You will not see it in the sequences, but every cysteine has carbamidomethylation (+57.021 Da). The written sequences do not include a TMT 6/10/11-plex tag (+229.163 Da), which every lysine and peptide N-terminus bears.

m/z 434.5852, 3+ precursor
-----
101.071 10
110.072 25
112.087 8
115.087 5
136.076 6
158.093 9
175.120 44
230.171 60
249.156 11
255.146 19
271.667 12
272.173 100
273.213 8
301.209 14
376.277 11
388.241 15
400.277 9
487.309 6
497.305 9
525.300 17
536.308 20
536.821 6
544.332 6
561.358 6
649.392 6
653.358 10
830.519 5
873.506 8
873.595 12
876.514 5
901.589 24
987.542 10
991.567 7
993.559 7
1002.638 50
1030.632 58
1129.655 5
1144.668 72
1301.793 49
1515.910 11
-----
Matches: {"TGHQICK": "fairly confident"}
Calculated mass: 1300.7327 Da; Mass error: +0.8 ppm; Bonds covered: 5 of 6; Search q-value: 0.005; Neutral mass: 1300.734 Da; Stretches of unproven order: T1-G2
Fragment ions: y1 at 376.277, y2 at 536.308, y3 at 649.392, b2 at 388.241, b3 at 525.300, b4 at 653.358, a3 at 497.305, imm. Q at 101.071, imm. H at 110.072, cleaved tag at 230.171

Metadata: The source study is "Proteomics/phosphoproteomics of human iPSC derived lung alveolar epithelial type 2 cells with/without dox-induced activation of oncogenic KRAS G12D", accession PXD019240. The sample was prepared from Homo sapiens. Tryptic digestion, TMT 10-plex labelling of eight samples, pooling, basic reversed-phase HPLC into 12 fractions; each fraction analysed directly for proteome and after phosphopeptide enrichment; HCD on Q Exactive HF-X; MaxQuant/Andromeda peak lists. The sample: strain: iPSC line with NKX2-1 GFP and SFTPC tdTomato reporters; material: iPSC-derived alveolar epithelial type 2 cells; genotype: doxycycline-inducible KRAS G12D in AAVS1; extract: whole proteome; tmt mix: doxycycline vs vehicle. The protease used was trypsin. These spectra were measured on Q Exactive HF-X. Processing: isotope clusters collapsed and converted to charge 1; other peaks left as measured.